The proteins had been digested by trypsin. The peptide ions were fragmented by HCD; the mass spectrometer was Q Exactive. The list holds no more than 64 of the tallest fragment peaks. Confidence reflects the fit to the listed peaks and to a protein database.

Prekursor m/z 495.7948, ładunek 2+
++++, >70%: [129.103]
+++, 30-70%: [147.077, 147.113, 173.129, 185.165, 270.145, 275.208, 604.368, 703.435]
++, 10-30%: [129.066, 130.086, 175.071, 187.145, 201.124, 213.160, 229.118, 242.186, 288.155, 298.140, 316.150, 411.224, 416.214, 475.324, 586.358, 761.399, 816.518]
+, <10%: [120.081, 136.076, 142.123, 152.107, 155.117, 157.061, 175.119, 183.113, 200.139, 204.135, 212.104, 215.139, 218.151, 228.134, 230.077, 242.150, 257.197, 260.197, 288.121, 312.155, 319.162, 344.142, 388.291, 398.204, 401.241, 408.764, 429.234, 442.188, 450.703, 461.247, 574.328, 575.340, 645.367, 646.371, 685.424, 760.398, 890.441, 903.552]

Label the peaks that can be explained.
129.10: y1-H2O
130.09: y1-NH3
147.08: a2
147.11: y1
157.06: b2-H2O
173.13: int(SL-CO)
175.07: b2
183.11: int(SL-H2O)
185.17: int(LV-CO)
201.12: int(SL)
213.16: int(LV)
229.12: int(VE)
242.19: int(IK)
257.20: y2-H2O
270.15: b3-H2O
275.21: y2
288.16: b3
298.14: int(VES-H2O)
316.15: int(VES)
388.29: y3
408.76: y7++
429.23: int(SLVE)
475.32: y4
586.36: y5-H2O
604.37: y5
685.42: y6-H2O
703.44: y6
816.52: y7
903.55: y8

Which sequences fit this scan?
  SSLVESIKK (0.99)

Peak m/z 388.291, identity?
That peak, m/z 388.291, is y3: the last 3 residues (IKK), charge 1+.

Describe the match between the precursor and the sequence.
Taking 495.7951 as the calculated m/z, the error equals -0.7 ppm.

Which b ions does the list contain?
b2 and b3.

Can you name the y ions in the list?
y1, y2, y3, y4, y5, y6, y7 and y8.